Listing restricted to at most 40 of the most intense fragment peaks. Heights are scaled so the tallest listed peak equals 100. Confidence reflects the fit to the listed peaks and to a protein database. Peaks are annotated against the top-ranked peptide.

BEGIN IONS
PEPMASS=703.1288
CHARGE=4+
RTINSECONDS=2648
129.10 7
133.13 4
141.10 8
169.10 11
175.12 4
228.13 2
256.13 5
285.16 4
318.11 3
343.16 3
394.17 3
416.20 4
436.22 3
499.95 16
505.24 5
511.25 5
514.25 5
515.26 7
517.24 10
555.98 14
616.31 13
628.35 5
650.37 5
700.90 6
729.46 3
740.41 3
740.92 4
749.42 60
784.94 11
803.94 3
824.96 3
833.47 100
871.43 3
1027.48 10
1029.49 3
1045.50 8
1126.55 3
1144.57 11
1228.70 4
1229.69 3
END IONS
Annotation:
mz,ion
175.12,y1 +R
729.46,y6
1228.70,y11
650.37,y12++ +A
700.90,y13++ +T
749.42,y14++ +P
499.95,y14+++
784.94,y15++ +A
833.47,y16++ +P
555.98,y16+++
616.31,b6
871.43,b9 +PGT
436.22,b9++
1045.50,b11 +SS
1144.57,b12 +V
740.41,y14-H2O++
740.92,y14-NH3++
1027.48,b11-H2O
514.25,b11-H2O++
1126.55,b12-H2O
141.10,internal-AP-CO
169.10,internal-AP
256.13,internal-PGT
318.11,internal-DMA
343.16,internal-PGTS
Candidate: VKDMAAPGTSSVPAPTAGNAEKLEIAKR
Estimated confidence: probable, 90%
Elemental formula: C120H205N35O40S
Intensity explained: 83%
Cleavages seen: 11 of 27
Neutral mass: 2808.486 Da
Residues the ladder does not order: V1-A6, P7-T9, G18-K22, L23-K27

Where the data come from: Sample organism: Homo sapiens. Sample details: extract: whole proteome; method: triplex SILAC (light/medium/heavy), basic reversed-phase fractionation, Q Exactive; silac mix: light DMSO, medium lenalidomide 1 uM, heavy lenalidomide 10 uM; fraction: 03. Protein cleavage by trypsin. Frag. method: HCD.